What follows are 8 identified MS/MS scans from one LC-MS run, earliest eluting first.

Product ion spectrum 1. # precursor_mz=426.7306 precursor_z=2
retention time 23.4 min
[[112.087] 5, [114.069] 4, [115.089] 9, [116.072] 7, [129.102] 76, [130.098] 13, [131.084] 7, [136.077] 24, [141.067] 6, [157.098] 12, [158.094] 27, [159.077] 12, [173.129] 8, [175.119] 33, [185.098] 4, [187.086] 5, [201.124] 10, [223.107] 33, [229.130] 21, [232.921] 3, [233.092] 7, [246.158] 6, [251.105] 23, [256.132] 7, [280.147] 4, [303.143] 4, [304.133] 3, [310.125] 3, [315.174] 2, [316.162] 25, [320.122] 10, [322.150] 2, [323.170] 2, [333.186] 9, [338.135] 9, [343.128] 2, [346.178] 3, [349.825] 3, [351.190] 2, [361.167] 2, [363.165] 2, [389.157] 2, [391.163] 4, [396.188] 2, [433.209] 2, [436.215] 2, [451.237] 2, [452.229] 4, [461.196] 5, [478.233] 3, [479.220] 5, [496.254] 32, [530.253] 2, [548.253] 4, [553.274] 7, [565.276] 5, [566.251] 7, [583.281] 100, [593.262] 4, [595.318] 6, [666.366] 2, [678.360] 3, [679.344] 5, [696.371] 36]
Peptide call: GVISYSAR
Est. probability: 99%
Alternatives: nothing close
Modifications: none
Taxon: Corynebacterium glutamicum
Peak assignments: 175.12 y1, 246.16 y2, 333.19 y3, 496.25 y4, 583.28 y5, 696.37 y6, 157.10 b2, 158.09 y1-NH3, 229.13 y2-NH3, 315.17 y3-H2O, 316.16 y3-NH3, 478.23 y4-H2O, 479.22 y4-NH3, 565.28 y5-H2O, 566.25 y5-NH3, 678.36 y6-H2O, 679.34 y6-NH3, 129.10 a2, 131.08 int. SA-CO, 141.07 int. SA-H2O, 159.08 int. SA, 173.13 int. IS-CO, 201.12 int. IS, 223.11 int. SY-CO, 233.09 int. SY-H2O, 251.11 int. SY, 338.14 int. SYS, 112.09 immonium R-NH3, 136.08 immonium Y

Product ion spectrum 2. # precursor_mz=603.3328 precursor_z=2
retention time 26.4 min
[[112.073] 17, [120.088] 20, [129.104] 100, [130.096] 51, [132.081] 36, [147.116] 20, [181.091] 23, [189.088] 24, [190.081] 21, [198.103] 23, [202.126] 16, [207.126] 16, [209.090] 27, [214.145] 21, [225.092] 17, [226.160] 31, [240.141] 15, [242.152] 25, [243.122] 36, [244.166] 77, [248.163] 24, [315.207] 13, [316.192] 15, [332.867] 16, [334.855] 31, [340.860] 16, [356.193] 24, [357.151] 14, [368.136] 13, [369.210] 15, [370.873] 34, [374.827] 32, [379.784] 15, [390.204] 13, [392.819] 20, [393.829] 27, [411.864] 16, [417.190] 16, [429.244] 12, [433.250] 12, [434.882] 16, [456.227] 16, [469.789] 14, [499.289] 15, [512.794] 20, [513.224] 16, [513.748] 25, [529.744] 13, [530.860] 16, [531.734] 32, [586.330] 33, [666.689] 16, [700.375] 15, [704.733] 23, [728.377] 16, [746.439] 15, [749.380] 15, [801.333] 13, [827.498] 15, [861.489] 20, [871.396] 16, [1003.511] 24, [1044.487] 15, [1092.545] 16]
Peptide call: SEKLQSFAAPK
Est. probability: 90%
Alternatives: nothing close
Modifications: none
Taxon: Corynebacterium glutamicum
Peak assignments: 244.17 y2, 315.21 y3, 861.49 y8, 586.33 b5, 129.10 y1-H2O, 369.21 y4-NH3, 189.09 a2

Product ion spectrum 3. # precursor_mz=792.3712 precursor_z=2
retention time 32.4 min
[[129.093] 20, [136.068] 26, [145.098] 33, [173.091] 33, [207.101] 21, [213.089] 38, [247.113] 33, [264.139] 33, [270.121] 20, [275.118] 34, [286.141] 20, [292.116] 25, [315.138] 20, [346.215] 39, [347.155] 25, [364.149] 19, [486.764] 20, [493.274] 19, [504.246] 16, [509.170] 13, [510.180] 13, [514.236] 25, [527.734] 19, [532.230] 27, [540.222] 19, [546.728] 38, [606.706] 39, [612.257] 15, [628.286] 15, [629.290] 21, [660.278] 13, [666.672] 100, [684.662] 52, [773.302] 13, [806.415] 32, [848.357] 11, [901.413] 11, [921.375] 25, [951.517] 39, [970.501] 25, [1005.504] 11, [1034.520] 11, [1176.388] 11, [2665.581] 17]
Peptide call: TAQYAENPDTFAQK
Est. probability: 90%
Alternatives: nothing close
Modifications: none
Taxon: Corynebacterium glutamicum
Peak assignments: 346.22 y3, 493.27 y4, 806.42 y7, 173.09 b2, 145.10 a2

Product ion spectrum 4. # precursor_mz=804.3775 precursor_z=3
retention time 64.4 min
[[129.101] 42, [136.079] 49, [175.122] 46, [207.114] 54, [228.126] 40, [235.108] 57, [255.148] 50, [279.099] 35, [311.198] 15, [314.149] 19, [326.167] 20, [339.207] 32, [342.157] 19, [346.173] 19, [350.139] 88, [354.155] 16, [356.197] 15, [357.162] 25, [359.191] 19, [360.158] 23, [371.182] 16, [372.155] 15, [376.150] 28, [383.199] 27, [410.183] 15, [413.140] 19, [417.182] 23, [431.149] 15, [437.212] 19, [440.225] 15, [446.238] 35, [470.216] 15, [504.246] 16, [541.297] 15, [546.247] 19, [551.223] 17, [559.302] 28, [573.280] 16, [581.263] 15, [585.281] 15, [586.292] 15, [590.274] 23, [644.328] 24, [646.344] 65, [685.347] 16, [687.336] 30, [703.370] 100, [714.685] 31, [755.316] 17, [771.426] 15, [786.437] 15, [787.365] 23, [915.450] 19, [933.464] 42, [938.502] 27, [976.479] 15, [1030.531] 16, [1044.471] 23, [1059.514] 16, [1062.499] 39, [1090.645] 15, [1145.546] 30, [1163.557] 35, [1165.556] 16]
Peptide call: AYDLATANGEELTEETGSLSSPR
Est. probability: 90%
Alternatives: nothing close
Modifications: none
Taxon: Corynebacterium glutamicum
Peak assignments: 175.12 y1, 446.24 y4, 646.34 y6, 703.37 y7, 933.46 y9, 1062.50 y10, 1163.56 y11, 235.11 b2, 350.14 b3, 255.15 y2-NH3, 915.45 y9-H2O, 1145.55 y11-H2O, 573.28 y11-H2O^2+, 787.37 y15-H2O^2+, 207.11 a2, 279.10 int. YD, 359.19 int. TGSL, 136.08 immonium Y

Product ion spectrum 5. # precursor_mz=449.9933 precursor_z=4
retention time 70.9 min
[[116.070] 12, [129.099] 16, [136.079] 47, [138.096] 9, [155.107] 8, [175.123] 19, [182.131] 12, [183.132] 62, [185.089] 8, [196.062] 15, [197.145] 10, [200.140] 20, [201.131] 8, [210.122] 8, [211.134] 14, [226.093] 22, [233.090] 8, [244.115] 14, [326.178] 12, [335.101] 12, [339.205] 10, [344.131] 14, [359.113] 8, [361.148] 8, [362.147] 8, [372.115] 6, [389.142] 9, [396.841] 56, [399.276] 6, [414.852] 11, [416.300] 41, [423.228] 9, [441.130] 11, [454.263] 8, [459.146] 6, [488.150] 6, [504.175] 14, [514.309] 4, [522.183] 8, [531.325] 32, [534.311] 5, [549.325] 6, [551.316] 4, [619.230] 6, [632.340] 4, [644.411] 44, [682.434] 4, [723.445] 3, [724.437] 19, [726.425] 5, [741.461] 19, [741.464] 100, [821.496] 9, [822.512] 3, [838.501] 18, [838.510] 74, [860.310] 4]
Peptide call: ENYDPIQVPPLDKLR
Est. probability: 99%
Alternatives: nothing close
Modifications: none
Taxon: Corynebacterium glutamicum
Peak assignments: 416.30 y3, 531.33 y4, 644.41 y5, 741.46 y6, 838.51 y7, 522.18 b4, 619.23 b5, 399.28 y3-NH3, 200.14 y3-NH3^2+, 723.45 y6-H2O, 724.44 y6-NH3, 821.50 y7-NH3, 389.14 b3-H2O, 504.18 b4-H2O, 339.21 int. PIQ, 454.26 int. PLDK, 551.32 int. PPLDK

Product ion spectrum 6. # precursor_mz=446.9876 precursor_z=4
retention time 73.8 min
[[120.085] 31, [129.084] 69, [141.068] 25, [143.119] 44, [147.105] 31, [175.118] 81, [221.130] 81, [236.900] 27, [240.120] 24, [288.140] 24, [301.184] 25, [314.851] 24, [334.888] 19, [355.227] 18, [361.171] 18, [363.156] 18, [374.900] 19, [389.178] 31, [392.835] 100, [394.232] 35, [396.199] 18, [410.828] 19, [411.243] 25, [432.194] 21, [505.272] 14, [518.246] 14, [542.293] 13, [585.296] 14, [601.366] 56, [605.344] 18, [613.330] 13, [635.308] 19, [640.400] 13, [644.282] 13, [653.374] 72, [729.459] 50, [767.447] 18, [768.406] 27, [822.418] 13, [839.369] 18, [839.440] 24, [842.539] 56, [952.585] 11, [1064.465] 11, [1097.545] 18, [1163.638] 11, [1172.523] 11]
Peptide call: TFTGIGQQIADEIHVR
Est. probability: 90%
Alternatives: nothing close
Modifications: none
Taxon: Corynebacterium glutamicum
Peak assignments: 175.12 y1, 411.24 y3, 653.37 y5, 768.41 y6, 839.44 y7, 129.08 y2-NH3^2+, 822.42 y7-NH3, 389.18 b4-H2O, 221.13 a2

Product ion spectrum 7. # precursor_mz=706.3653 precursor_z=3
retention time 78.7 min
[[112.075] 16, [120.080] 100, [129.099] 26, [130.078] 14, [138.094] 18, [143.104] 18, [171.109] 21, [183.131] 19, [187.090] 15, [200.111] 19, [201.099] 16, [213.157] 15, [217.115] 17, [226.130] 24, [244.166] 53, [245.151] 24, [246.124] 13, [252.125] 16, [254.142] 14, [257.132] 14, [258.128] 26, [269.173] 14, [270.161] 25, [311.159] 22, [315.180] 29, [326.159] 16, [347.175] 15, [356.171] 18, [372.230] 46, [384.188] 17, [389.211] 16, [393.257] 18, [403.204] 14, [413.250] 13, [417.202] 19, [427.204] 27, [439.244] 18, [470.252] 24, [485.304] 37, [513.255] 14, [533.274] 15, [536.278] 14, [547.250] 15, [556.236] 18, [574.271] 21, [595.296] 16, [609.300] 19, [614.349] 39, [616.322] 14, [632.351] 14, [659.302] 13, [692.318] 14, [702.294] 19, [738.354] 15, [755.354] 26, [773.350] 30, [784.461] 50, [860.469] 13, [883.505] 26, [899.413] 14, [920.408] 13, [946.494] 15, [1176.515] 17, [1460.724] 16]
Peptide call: ATGGSAEQAFSQVVGIELGAPK
Est. probability: 90%
Alternatives: nothing close
Modifications: none
Taxon: Corynebacterium glutamicum
Peak assignments: 244.17 y2, 372.23 y4, 485.30 y5, 614.35 y6, 784.46 y8, 702.29 b8, 773.35 b9, 920.41 b10, 556.24 b7-H2O, 120.08 immonium F

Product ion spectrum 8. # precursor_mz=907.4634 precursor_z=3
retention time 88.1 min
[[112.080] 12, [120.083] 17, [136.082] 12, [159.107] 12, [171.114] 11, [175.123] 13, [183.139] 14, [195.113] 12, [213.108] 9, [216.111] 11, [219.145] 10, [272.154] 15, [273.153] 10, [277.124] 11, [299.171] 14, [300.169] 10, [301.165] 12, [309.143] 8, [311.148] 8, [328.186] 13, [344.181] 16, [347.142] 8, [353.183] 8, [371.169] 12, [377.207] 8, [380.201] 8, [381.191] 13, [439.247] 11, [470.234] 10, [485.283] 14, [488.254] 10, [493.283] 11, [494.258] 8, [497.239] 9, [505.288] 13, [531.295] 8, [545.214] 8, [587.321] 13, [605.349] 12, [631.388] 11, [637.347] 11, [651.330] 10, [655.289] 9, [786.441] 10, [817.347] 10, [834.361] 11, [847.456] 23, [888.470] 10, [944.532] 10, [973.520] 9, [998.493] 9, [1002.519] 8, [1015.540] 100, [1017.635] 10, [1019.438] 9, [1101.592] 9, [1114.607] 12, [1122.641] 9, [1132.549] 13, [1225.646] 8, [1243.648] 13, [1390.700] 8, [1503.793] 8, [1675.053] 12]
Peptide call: MNTTDTAVANLVVFEVPAGTAIGAAMR
Est. probability: 90%
Alternatives: nothing close
Modifications: none
Taxon: Corynebacterium glutamicum
Peak assignments: 847.46 y9, 1015.54 y11, 1114.61 y12, 1243.65 y13, 1390.70 y14, 347.14 b3, 834.36 b8, 1019.44 b10, 1132.55 b11, 216.11 y4-NH3^2+, 301.17 y6-NH3^2+, 998.49 y11-NH3, 1225.65 y13-H2O, 817.35 b8-NH3, 299.17 int. ANL, 120.08 immonium F

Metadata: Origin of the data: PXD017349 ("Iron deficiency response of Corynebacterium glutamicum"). Biological source: Corynebacterium glutamicum ATCC 13032. The study examines how the soil bacterium Corynebacterium glutamicum adjusts its proteome to iron limitation during growth in glucose minimal medium. Wild-type cells were grown with regular (36 µM) or low (1 µM) iron in biological triplicates, with technical replicates, and harvested in late exponential phase. They were analysed by shotgun nanoLC-MS/MS and SWATH-MS quantification. Peptides were produced with trypsin as the protease. Note that the instrument was TripleTOF 6600.